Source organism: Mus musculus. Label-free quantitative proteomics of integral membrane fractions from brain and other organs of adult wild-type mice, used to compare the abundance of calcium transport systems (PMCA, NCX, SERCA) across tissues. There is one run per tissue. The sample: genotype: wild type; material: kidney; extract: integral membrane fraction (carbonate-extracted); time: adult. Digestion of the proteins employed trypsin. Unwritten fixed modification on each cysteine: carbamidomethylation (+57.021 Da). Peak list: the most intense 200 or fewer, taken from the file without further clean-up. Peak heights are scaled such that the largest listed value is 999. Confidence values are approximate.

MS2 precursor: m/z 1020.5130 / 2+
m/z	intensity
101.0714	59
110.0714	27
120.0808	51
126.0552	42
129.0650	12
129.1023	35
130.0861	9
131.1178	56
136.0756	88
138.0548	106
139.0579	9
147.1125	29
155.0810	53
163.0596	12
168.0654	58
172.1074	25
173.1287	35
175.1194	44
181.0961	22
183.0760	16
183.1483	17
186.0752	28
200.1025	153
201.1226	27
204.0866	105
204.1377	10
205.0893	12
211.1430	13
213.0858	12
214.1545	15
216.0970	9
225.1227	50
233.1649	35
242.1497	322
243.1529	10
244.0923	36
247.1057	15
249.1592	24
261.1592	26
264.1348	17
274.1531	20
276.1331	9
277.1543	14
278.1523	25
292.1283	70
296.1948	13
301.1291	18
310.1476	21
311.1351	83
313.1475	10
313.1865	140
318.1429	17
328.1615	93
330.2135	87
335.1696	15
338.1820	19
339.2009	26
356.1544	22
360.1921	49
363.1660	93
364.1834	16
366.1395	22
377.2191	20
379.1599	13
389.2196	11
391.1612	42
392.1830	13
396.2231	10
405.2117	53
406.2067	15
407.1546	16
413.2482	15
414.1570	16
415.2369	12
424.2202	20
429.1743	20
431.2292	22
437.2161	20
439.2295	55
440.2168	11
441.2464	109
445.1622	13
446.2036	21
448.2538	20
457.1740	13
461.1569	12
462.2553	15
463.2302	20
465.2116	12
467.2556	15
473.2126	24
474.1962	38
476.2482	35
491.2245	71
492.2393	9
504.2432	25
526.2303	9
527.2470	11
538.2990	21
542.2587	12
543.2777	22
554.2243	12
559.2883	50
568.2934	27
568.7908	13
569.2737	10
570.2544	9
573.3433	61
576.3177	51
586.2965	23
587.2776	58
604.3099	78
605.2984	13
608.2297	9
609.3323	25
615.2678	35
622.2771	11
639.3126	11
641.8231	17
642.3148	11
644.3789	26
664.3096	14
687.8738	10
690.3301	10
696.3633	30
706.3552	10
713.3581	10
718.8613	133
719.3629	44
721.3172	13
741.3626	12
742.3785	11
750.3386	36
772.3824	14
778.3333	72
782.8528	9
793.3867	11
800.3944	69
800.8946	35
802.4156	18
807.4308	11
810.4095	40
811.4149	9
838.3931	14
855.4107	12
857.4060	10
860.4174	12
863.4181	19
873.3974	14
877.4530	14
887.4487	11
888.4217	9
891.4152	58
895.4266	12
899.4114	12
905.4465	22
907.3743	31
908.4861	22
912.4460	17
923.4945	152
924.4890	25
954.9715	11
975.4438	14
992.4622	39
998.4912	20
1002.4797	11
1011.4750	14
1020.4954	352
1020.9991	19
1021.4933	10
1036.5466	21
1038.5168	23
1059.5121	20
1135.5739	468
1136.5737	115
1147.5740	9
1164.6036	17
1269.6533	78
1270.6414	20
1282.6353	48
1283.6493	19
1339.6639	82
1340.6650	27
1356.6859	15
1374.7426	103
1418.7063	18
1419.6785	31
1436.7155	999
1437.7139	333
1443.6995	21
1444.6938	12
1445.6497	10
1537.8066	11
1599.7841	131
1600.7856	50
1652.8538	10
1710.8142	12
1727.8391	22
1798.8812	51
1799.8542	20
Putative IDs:
- IQAQYPGFPDLNSAVTYR, 99%
PTMs: none | Formula: C93H138N24O28 | Calculated monoisotopic mass: 2039.0112 Da | Precursor mass error: +0.1 ppm | Explained intensity: 61% | Backbone bonds with an ion: 16 of 17 | Protein: Cadherin-related family member 5 (Cdhr5, Q8VHF2) | Location: 388-405 | Measured neutral mass: 2039.011 Da
Labelled peaks: imm Q (101.0714), imm F (120.0808), imm Y (136.0756), PG internal (155.0810), QA-CO internal (172.1074), VT-CO internal (173.1287), y1 (175.1194), QA internal (200.1025), VT internal (201.1226), PD internal (213.0858), a2 (214.1545), b2-NH3 (225.1227), b2 (242.1497), b2 isotope (243.1529), QY-CO internal (264.1348), QY internal (292.1283), b3 (313.1865), YPG internal (318.1429), QAQ internal (328.1615), y2 (338.1820), AQY internal (363.1660), VTY internal (364.1834), a4 (413.2482), b4-NH3 (424.2202), y3 (439.2295), PDLN internal (440.2168), b4 (441.2464), QYPG internal (446.2036), YPGF internal (465.2116), QAQY internal (491.2245), PDLNS internal (527.2470), y4 (538.2990), y10-H2O++ (559.2883), y10++ (568.2934), y10++ isotope (568.7908), a5 (576.3177), b5-H2O (586.2965), b5-NH3 (587.2776), b5 (604.3099), y5 (609.3323), y11++ (641.8231), y6 (696.3633), y13++ (718.8613), y13++ isotope (719.3629), b7-NH3 (741.3626), y7-NH3 (793.3867), y14++ (800.3944), y14++ isotope (800.8946), y7 (810.4095), y7 isotope (811.4149), y15-H2O++ (855.4107), a8 (877.4530), b8-H2O (887.4487), b8-NH3 (888.4217), b8 (905.4465), y8 (923.4945), y17-H2O++ (954.9715), y9 (1038.5168), y10 (1135.5739), y10 isotope (1136.5737), y11 (1282.6353), y11 isotope (1283.6493), y12 (1339.6639), y12 isotope (1340.6650), y13-H2O (1418.7063), y13-NH3 (1419.6785), y13 (1436.7155), y13 isotope (1437.7139), y14 (1599.7841), y14 isotope (1600.7856), y15-NH3 (1710.8142), y15 (1727.8391), y16 (1798.8812)